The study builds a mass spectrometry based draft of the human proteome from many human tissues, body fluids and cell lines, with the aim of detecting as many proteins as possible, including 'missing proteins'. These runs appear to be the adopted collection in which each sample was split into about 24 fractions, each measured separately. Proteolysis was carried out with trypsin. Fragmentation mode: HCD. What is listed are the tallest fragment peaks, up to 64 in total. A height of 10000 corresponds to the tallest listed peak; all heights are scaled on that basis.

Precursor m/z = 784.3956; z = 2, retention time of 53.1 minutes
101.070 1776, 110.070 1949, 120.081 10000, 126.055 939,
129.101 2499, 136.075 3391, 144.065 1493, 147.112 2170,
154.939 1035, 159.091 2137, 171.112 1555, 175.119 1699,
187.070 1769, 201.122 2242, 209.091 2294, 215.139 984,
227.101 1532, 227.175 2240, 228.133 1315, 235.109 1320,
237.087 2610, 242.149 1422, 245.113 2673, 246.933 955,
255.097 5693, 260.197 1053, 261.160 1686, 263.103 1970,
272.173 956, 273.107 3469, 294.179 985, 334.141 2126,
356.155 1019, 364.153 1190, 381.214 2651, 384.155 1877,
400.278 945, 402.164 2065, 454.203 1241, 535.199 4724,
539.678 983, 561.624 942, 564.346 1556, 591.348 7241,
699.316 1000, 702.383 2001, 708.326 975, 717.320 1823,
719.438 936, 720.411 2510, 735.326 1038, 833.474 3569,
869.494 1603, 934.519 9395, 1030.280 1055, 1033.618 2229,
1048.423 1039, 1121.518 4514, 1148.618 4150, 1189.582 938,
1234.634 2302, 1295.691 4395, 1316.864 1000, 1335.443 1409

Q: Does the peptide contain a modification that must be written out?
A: Affirmative: acetylation on the N-terminus.

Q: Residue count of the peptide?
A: It has 13 residues.

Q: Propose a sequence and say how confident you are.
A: [Acetyl]-ETFDVTLEPLSFK
Assignment confidence: 99%
Next best: -

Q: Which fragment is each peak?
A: 147.112 y(1), 294.179 y(2), 381.214 y(3), 591.348 y(5), 833.474 y(7), 934.519 y(8), 1148.618 y(10), 1295.691 y(11), 273.107 b(2), 535.199 b(4), 735.326 b(6), 129.101 y(1)-H2O, 702.383 y(6)-H2O, 255.097 b(2)-H2O, 402.164 b(3)-H2O, 144.065 a(1), 245.113 a(2), 201.122 internal VT, 209.091 internal EP-H2O, 215.139 internal TL, 227.101 internal EP, 235.109 internal SF, 263.103 internal FD, 120.081 immonium F

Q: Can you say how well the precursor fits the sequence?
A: The m/z calculates to 784.3981, so the error is -3.2 ppm.